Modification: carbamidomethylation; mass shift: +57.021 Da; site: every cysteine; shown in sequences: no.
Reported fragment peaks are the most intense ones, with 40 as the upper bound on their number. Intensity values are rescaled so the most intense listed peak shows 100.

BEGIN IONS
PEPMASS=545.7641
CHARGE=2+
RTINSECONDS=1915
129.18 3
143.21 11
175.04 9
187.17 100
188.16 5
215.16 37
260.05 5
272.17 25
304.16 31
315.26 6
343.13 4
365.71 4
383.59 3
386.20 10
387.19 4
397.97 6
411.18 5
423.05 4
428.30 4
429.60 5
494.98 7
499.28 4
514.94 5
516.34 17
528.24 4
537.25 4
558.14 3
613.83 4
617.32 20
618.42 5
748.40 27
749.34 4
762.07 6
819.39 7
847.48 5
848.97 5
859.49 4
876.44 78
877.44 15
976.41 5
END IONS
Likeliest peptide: TLGAMTPDER
How sure: almost certain
Modifications: none
Elemental formula: C44H75N13O17S
Intensity explained: 77%
Bond coverage: 7 of 9
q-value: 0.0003
Protein match: Phenylalanine--tRNA ligase alpha subunit (pheS, A0A2N9AUF0)
Taxon: Methylorubrum extorquens
Neutral mass: 1089.514 Da
Order not fixed by the main ion series: T1-L2, P7-D8
Peak labels: y1 175.04; a2 187.17; b2 215.16; b3 272.17; y2 304.16; a4 315.26; b4 343.13; y6-H2O++ 365.71; y4-NH3 499.28; y4 516.34; y5 617.32; y5 13C 618.42; y6 748.40; y6 13C 749.34; y7 819.39; y8 876.44; y8 13C 877.44

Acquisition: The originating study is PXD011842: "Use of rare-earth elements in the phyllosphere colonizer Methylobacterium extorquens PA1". Taxon: Methylorubrum extorquens PA1. Sample conditions: strain: PA1; material: bacterial cells. The enzyme used for digestion was trypsin. Peptides were fragmented with HCD and the spectra were recorded on Orbitrap Fusion. Fragments were measured at unit resolution, so match them within 0.5 m/z.